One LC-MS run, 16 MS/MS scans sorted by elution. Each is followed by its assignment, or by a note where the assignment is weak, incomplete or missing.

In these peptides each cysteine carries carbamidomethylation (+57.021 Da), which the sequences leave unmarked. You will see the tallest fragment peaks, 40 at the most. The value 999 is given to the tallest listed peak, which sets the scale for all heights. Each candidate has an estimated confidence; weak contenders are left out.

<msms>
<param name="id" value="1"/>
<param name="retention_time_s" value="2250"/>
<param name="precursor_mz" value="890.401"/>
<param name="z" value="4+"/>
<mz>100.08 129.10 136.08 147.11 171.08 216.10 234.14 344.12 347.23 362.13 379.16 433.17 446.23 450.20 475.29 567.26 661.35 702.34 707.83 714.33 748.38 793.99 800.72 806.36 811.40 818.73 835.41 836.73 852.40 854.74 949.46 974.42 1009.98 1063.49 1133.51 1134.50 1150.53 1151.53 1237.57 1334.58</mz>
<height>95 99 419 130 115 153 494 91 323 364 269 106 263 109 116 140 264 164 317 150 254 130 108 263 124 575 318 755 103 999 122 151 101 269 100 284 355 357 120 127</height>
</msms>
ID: QSYAPAPHPMAPPSPSTNSSSNNSSNNSSGEQLSK selected as M+1 [80%]
Identified fragments:
- 129.10: y1-H2O
- 136.08: immonium Y
- 147.11: y1
- 216.10: b2
- 234.14: y2
- 347.23: y3
- 362.13: b3-NH3
- 379.16: b3
- 433.17: b4-NH3
- 450.20: b4
- 475.29: y4
- 567.26: b11-H2O^2
- 661.35: y6
- 707.83: b14-H2O^2
- 748.38: y7
- 835.41: y8
- 852.40: b8
- 949.46: b9
- 1063.49: y10
- 1133.51: b11-H2O
- 1134.50: b11-NH3
- 1150.53: y11
- 1151.53: b11
- 1237.57: y12
- 1334.58: y13-NH3

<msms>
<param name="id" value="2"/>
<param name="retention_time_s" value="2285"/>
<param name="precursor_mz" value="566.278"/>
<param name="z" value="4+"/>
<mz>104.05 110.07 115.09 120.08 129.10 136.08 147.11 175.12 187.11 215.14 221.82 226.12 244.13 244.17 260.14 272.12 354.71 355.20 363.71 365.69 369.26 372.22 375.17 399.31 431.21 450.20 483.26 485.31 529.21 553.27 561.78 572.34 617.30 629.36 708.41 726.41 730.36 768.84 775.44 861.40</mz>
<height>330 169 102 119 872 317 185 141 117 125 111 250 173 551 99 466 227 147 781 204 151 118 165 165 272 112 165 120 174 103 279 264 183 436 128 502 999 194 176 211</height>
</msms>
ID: MKDVYEKNPQMGDPGSLQPK [99%]
Bonds covered: 11 of 19
Identified fragments:
- 104.05: immonium M
- 129.10: y1-H2O
- 136.08: immonium Y
- 147.11: y1
- 226.12: int. PQ
- 244.13: int. KD
- 244.17: y2
- 260.14: b2
- 354.71: y7-H2O^2
- 355.20: y3-NH3
- 363.71: y7^2
- 372.22: y3
- 375.17: b3
- 483.26: int. PGSLQ
- 485.31: y4
- 529.21: int. PQMGD
- 553.27: b9^2
- 572.34: y5
- 617.30: b10^2
- 629.36: y6
- 708.41: y7-H2O
- 726.41: y7
- 768.84: b13^2

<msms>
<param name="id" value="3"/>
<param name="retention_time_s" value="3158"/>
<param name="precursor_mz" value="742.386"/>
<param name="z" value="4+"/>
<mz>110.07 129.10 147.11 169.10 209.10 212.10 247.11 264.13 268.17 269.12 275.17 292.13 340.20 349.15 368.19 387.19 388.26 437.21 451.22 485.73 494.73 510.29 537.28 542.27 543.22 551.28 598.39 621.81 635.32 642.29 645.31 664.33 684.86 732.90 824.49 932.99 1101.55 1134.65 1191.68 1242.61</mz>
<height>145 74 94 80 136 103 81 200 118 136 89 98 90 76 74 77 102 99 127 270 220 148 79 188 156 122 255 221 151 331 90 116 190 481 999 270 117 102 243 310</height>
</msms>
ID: HALDAHQQSIPAVLEIPSKEHPYDAAK selected as M+1 [90%]
Bonds covered: 12 of 26
Identified fragments:
- 110.07: immonium H
- 129.10: y1-H2O
- 147.11: y1
- 169.10: int. PA
- 209.10: b2
- 268.17: int. PAV
- 387.19: b7^2
- 437.21: b4
- 451.22: b8^2
- 485.73: b9-H2O^2
- 494.73: b9^2
- 510.29: int. PAVLE
- 542.27: b10-H2O^2
- 551.28: b10^2
- 621.81: y11^2
- 635.32: b12^2
- 645.31: b6
- 664.33: y6
- 684.86: b13^2
- 932.99: y17^2
- 1101.55: b10
- 1242.61: y11
Probably co-isolated: QYGPNVPEPILQK, charge 2, m/z 741.90; its peaks: y2 275.17, b2 292.13, b3 349.15, y3 388.26, y5 598.39, y7 824.49, y10 1134.65, y11 1191.68

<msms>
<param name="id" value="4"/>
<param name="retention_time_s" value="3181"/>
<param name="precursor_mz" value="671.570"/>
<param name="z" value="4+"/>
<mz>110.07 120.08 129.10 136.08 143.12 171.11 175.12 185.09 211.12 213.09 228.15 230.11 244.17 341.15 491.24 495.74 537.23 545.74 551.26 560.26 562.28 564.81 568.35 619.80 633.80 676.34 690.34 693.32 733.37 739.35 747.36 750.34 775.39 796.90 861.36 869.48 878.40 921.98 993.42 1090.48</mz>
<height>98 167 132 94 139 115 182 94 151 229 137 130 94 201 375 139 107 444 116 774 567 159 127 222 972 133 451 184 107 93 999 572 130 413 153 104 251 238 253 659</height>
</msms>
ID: ARPPSEHNTEFLNVPDQGMAGMQR selected as M+1 [90%]
Bonds covered: 15 of 23
Identified fragments:
- 110.07: immonium H
- 120.08: immonium F
- 175.12: y1
- 185.09: int. PS
- 211.12: b2-NH3
- 213.09: int. PD
- 228.15: b2
- 341.15: int. PDQ
- 491.24: y4
- 495.74: b9^2
- 537.23: y10-NH3^2
- 545.74: y10^2
- 551.26: b10-H2O^2
- 560.26: b10^2
- 562.28: y5
- 633.80: b11^2
- 690.34: b12^2
- 693.32: y6
- 747.36: b13^2
- 750.34: y7
- 775.39: b7
- 796.90: b14^2
- 861.36: y8-NH3
- 878.40: y8
- 993.42: y9
- 1090.48: y10

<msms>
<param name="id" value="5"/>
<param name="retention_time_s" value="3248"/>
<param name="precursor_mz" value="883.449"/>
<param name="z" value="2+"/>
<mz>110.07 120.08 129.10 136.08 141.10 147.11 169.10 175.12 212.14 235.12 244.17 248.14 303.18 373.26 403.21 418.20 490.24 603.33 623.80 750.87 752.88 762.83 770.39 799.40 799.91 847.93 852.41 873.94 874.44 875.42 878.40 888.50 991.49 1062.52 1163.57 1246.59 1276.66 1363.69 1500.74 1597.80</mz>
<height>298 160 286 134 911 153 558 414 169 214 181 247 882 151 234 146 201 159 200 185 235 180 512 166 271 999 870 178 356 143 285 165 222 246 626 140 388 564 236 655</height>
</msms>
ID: APPHSITAIMITDDQR [99%]
Bonds covered: 12 of 15
Identified fragments:
- 110.07: immonium H
- 141.10: a2
- 169.10: b2
- 175.12: y1
- 235.12: int. PH
- 248.14: b3-H2O
- 303.18: y2
- 403.21: b4
- 418.20: y3
- 490.24: b5
- 603.33: b6
- 750.87: y13^2
- 799.40: y14^2
- 799.91: y14^2 13C
- 847.93: y15^2
- 874.44: p-H2O^2
- 878.40: y7
- 888.50: b9
- 991.49: y8
- 1062.52: y9
- 1163.57: y10
- 1276.66: y11
- 1363.69: y12
- 1500.74: y13
- 1597.80: y14

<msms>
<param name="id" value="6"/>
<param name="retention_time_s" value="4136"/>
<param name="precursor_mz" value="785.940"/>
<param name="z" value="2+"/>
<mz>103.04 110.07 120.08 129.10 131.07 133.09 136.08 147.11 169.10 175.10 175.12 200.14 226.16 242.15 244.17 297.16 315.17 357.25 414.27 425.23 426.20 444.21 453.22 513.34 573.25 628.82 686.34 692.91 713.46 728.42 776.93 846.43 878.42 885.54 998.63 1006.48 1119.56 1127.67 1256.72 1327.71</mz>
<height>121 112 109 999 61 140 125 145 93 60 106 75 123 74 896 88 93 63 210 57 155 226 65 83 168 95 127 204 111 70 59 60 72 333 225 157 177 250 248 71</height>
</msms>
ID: DAKEELTASLVGLPK [99%]
Bonds covered: 12 of 14
Identified fragments:
- 129.10: y1-H2O
- 147.11: y1
- 200.14: int. AK
- 226.16: y2-H2O
- 244.17: y2
- 297.16: b3-H2O
- 315.17: b3
- 357.25: y3
- 414.27: y4
- 426.20: b4-H2O
- 444.21: b4
- 513.34: y5
- 573.25: b5
- 686.34: b6
- 692.91: y13^2
- 713.46: y7
- 728.42: y14^2
- 776.93: p-H2O^2
- 885.54: y9
- 998.63: y10
- 1127.67: y11
- 1256.72: y12
- 1327.71: b13

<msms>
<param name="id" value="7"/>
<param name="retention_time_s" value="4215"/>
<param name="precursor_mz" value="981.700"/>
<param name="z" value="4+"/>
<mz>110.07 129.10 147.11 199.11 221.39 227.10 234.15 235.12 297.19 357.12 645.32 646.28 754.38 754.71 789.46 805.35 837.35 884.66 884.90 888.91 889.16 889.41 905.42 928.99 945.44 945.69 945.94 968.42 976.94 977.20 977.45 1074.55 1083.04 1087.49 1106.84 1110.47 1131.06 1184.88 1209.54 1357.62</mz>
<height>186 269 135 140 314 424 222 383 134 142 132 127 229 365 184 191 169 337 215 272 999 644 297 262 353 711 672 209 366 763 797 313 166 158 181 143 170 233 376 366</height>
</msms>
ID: GSPEPHTMICVPAKEDFLQLHEDWHYCGPQESK selected as M+1 [90%]
Bonds covered: 13 of 32
Identified fragments:
- 110.07: immonium H
- 129.10: y1-H2O
- 147.11: y1
- 234.15: y2
- 297.19: int. PAK
- 645.32: y6
- 646.28: y10^2
- 805.35: y7
- 837.35: b8
- 905.42: y22^3
- 945.44: y31^4
- 945.69: y31^4 13C
- 945.94: y31^4 13C2
- 968.42: y8
- 976.94: p-H2O^4
- 977.20: p-NH3^4
- 977.45: p-NH3^4 13C
- 1087.49: y17^2
- 1106.84: y27^3
- 1110.47: b10
- 1184.88: y29^3
- 1209.54: b11
- 1357.62: y22^2

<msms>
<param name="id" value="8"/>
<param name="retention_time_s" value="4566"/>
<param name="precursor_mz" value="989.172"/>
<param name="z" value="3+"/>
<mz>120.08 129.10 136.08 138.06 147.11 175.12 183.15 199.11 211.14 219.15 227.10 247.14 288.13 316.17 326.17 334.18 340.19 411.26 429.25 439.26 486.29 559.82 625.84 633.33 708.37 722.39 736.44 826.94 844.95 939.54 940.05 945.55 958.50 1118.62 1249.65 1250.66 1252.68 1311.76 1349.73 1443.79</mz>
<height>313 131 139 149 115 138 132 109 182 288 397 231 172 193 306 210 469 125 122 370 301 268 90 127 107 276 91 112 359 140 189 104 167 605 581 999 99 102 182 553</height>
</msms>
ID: VFSISSQNQQESSVPEVPDVAHLPLEK selected as M+1 [90%]
Bonds covered: 7 of 26
Identified fragments:
- 120.08: immonium F
- 129.10: y1-H2O
- 147.11: y1
- 219.15: a2
- 247.14: b2
- 316.17: b3-H2O
- 326.17: int. VPE
- 334.18: b3
- 340.19: int. PLE
- 429.25: b4-H2O
- 486.29: y4
- 559.82: y10^2
- 633.33: int. PDVAHL
- 722.39: y13^2
- 736.44: y6
- 1118.62: y10
- 1443.79: y13

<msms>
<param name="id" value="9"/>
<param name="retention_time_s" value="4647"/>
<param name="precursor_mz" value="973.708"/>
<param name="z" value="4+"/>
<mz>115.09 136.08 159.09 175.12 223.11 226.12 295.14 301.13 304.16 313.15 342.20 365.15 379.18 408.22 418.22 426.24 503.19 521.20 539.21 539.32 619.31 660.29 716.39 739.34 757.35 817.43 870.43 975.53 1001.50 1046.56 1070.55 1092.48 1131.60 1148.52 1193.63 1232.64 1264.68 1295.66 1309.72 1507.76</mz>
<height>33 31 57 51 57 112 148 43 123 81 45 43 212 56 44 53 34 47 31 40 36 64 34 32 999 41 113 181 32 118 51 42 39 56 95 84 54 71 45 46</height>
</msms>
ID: SYNSSPVTAQEPAHGGMQPDGAIWNPQSLIPPSGDER selected as M+1 [90%]
Bonds covered: 10 of 36
Identified fragments:
- 136.08: immonium Y
- 159.09: immonium W
- 175.12: y1
- 223.11: a2
- 226.12: int. QP
- 295.14: int. PQS-H2O
- 301.13: int. WN
- 304.16: y2
- 313.15: int. PQS
- 365.15: b3
- 379.18: y7^2
- 426.24: int. PQSL
- 521.20: b5-H2O
- 539.21: b5
- 539.32: int. PQSLI
- 660.29: y6
- 739.34: y7-H2O
- 757.35: y7
- 870.43: y8
- 1070.55: y10
- 1148.52: b23^2
- 1295.66: y12
Probably co-isolated: LVEVNEAFAPQYLAVER, charge 2, m/z 974.51; its peaks: b3 342.20, y8 975.53, y9 1046.56, y10 1193.63, y13 1507.76

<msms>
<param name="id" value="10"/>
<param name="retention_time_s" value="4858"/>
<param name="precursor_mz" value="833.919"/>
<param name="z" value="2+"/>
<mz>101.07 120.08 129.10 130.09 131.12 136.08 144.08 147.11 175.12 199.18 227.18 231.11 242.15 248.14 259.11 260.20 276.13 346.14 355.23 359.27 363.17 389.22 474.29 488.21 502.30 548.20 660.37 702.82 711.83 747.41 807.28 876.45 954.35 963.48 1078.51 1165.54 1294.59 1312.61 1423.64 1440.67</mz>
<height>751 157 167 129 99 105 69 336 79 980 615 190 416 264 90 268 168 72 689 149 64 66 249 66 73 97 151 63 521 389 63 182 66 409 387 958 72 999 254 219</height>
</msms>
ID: ILQFSDSESWDVIK [99%]
Bonds covered: 12 of 13
Identified fragments:
- 101.07: immonium Q
- 120.08: immonium F
- 129.10: y1-H2O
- 130.09: y1-NH3
- 147.11: y1
- 199.18: a2
- 227.18: b2
- 242.15: int. LQ
- 248.14: int. QF-CO
- 260.20: y2
- 276.13: int. QF
- 355.23: b3
- 359.27: y3
- 363.17: int. QFS
- 389.22: int. LQF
- 474.29: y4
- 488.21: int. SWDV
- 502.30: b4
- 660.37: y5
- 711.83: y12-H2O^2
- 747.41: y6
- 876.45: y7
- 963.48: y8
- 1078.51: y9
- 1165.54: y10
- 1294.59: y11-H2O
- 1312.61: y11
- 1423.64: y12-NH3
- 1440.67: y12

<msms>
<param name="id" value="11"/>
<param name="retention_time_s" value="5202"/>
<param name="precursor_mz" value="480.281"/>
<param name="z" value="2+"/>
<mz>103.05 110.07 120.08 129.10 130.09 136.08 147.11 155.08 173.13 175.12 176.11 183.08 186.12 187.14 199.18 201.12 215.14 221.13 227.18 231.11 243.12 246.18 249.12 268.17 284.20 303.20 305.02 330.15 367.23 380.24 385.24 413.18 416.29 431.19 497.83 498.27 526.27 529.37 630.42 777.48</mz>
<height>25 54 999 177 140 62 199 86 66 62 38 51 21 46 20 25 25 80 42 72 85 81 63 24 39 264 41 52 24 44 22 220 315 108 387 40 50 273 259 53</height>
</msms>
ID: [Gln->pyro-Glu]-QAFTLLGVK [99%]
Bonds covered: 7 of 8
Identified fragments:
- 120.08: immonium F
- 129.10: y1-H2O
- 130.09: y1-NH3
- 147.11: y1
- 155.08: a2
- 183.08: b2
- 187.14: int. TL-CO
- 199.18: int. LL-CO
- 215.14: int. TL
- 221.13: int. FT-CO
- 227.18: int. LL
- 231.11: int. FT-H2O
- 246.18: y2
- 249.12: int. FT
- 284.20: int. LLG
- 303.20: y3
- 330.15: b3
- 380.24: y7-H2O^2
- 385.24: int. TLLG
- 413.18: b4-H2O
- 416.29: y4
- 431.19: b4
- 526.27: b5-H2O
- 529.37: y5
- 630.42: y6
- 777.48: y7

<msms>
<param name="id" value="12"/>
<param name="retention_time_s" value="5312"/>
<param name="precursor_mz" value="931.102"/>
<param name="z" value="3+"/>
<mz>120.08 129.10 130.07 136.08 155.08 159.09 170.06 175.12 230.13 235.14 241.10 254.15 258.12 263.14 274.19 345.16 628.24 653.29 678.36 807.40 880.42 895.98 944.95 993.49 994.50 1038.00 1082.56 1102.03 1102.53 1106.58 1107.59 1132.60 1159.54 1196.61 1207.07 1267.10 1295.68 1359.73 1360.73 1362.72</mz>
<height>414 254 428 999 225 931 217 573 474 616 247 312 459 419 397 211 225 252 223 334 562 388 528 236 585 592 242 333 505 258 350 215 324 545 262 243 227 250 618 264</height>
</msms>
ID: WASENGASVEGFEMVNFKEEGFGLR selected as M+1 [90%]
Bonds covered: 12 of 24
Identified fragments:
- 120.08: immonium F
- 159.09: immonium W
- 175.12: y1
- 230.13: a2
- 258.12: b2
- 345.16: b3
- 628.24: b6-NH3
- 678.36: y6
- 807.40: y7
- 880.42: y15^2
- 944.95: y16^2
- 1038.00: y18^2
- 1082.56: y9
- 1102.03: y20^2
- 1102.53: y20^2 13C
- 1196.61: y10
- 1267.10: y23^2
- 1295.68: y11

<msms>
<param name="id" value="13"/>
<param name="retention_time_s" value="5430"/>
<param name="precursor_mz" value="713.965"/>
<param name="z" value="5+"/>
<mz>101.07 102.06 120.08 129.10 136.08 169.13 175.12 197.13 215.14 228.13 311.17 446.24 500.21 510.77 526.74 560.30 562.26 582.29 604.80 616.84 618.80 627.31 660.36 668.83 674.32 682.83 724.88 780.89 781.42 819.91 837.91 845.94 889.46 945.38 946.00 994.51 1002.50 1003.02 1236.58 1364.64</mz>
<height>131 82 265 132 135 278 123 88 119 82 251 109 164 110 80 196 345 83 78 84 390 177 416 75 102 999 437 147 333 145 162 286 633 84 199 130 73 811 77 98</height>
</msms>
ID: KSSEPEHQEALQPVNLSELESIVTERPQFSR selected as M+1 [90%]
Bonds covered: 15 of 30
Identified fragments:
- 101.07: immonium Q
- 102.06: immonium E
- 120.08: immonium F
- 169.13: int. PV-CO
- 175.12: y1
- 197.13: int. PV
- 228.13: int. NL
- 311.17: int. PVN
- 510.77: y8^2
- 526.74: b9^2
- 560.30: y9^2
- 562.26: b10^2
- 616.84: y10^2
- 618.80: b11^2
- 660.36: y11^2
- 674.32: b12-NH3^2
- 682.83: b12^2
- 724.88: y12^2
- 780.89: b14^2
- 781.42: y13^2
- 837.91: b15^2
- 845.94: y14^2
- 889.46: y15^2
- 946.00: y16^2
- 994.51: y17-NH3^2
- 1002.50: b18^2
- 1003.02: y17^2
- 1236.58: b11
- 1364.64: b12

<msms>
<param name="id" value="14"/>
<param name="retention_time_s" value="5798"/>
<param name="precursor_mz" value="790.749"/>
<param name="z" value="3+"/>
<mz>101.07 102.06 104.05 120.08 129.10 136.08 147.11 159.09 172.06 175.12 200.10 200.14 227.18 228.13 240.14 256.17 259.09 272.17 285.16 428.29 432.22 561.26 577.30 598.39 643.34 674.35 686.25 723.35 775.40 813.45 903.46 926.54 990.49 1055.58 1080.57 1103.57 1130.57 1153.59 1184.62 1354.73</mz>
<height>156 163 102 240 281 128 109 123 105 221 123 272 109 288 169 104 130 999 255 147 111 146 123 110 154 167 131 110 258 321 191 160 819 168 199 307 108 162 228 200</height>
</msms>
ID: EKPGQVSEVAQLISQTLEQER selected as M+1 [90%]
Bonds covered: 9 of 20
Identified fragments:
- 101.07: immonium Q
- 102.06: a1
- 175.12: y1
- 240.14: b2-H2O
- 285.16: int. GQV
- 432.22: y3
- 561.26: y4
- 577.30: b11^2
- 674.35: y5
- 775.40: y6
- 903.46: y7
- 990.49: y8
- 1103.57: y9
- 1153.59: b11

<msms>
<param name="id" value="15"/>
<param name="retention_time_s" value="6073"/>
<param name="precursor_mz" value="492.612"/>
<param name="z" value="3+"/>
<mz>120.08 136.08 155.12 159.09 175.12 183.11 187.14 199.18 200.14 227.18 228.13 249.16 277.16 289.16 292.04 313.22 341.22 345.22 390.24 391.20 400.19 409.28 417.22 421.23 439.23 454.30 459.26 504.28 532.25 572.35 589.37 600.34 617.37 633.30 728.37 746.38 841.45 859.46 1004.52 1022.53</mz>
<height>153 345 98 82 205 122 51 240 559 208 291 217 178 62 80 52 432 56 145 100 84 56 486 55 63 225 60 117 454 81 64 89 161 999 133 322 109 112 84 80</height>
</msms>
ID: NLILYLLTDQNR [99%]
Bonds covered: 10 of 11
Identified fragments:
- 136.08: immonium Y
- 175.12: y1
- 199.18: int. LI-CO
- 200.14: a2
- 227.18: int. LI
- 228.13: b2
- 249.16: int. LY-CO
- 277.16: int. LY
- 289.16: y2
- 313.22: a3
- 341.22: b3
- 390.24: int. ILY
- 400.19: y3-NH3
- 417.22: y3
- 421.23: y7-H2O^2
- 454.30: b4
- 532.25: y4
- 589.37: a5
- 600.34: b5-NH3
- 617.37: b5
- 633.30: y5
- 728.37: y6-H2O
- 746.38: y6
- 841.45: y7-H2O
- 859.46: y7
- 1004.52: y8-H2O
- 1022.53: y8

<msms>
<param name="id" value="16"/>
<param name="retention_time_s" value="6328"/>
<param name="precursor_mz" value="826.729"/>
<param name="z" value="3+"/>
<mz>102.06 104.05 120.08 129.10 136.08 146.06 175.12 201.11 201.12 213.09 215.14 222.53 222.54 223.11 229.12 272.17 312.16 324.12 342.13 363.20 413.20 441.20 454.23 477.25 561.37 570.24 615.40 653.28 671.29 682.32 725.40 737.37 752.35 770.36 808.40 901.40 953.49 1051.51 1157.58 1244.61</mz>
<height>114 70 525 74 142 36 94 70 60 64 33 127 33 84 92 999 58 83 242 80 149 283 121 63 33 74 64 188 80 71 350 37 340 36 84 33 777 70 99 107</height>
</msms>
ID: QTEVETVMSEVSGFPMPQLDPR selected as M+1 [90%]
Bonds covered: 6 of 21
Identified fragments:
- 102.06: immonium E
- 104.05: immonium M
- 120.08: immonium F
- 175.12: y1
- 201.12: int. TV
- 213.09: b2-NH3
- 229.12: int. EV
- 272.17: y2
- 342.13: b3-NH3
- 363.20: y6^2
- 441.20: b4-NH3
- 454.23: int. PQLD
- 477.25: y8^2
- 570.24: b5-NH3
- 671.29: b6-NH3
- 682.32: int. PMPQLD
- 725.40: y6
- 770.36: b7-NH3
- 901.40: b8-NH3
- 953.49: y8
- 1157.58: y10
- 1244.61: y11

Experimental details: Sample source (organism): Homo sapiens. Experimental condition: material: kidney tissue; method: LC-MS/MS, Q Exactive HF. Peptides were generated by digestion with trypsin. The data were collected using HCD fragmentation.